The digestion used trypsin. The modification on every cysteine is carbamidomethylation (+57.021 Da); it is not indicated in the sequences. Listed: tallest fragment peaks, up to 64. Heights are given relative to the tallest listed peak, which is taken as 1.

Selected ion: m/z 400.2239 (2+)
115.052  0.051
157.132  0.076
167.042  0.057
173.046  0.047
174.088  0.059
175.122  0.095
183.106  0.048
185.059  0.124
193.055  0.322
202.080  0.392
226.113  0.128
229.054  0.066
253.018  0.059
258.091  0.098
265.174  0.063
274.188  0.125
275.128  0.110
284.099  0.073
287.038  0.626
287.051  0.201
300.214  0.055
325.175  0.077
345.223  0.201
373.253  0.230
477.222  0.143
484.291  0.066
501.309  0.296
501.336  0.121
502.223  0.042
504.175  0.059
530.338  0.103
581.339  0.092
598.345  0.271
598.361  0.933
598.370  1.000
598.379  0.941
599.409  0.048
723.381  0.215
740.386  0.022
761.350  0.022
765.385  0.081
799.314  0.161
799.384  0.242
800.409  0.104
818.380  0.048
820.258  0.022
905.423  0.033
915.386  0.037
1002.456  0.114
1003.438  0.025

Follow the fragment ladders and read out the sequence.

The neutral mass of the precursor (m/z 400.2239, 2+) is 798.433 Da.

In the y series, reading runs from the C-terminus and begins at water plus a proton (19.018):
y1 175.122: +156.104 = R
y2 274.188: +99.066 = V
y3 373.253: +99.065 = V
y4 501.309: +128.056 = Q
y5 598.370: +97.061 = P
Last y ion to MH+: 201.07 = a gap consistent with N + S

Combined: [201.07]PQVVR. These steps give only the mass of each gap.

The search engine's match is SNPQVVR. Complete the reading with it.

201.07 Da is SN, whose residues add up to 201.075.
Its calculated mass is 798.435 Da, and the precursor gives 798.433.

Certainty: 99%
Fragment assignments: 174.088 [a2] | 175.122 [y1] | 185.059 [b2-NH3] | 202.080 [b2] | 274.188 [y2] | 373.253 [y3] | 484.291 [y4-NH3] | 501.309 [y4] | 581.339 [y5-NH3] | 598.370 [y5]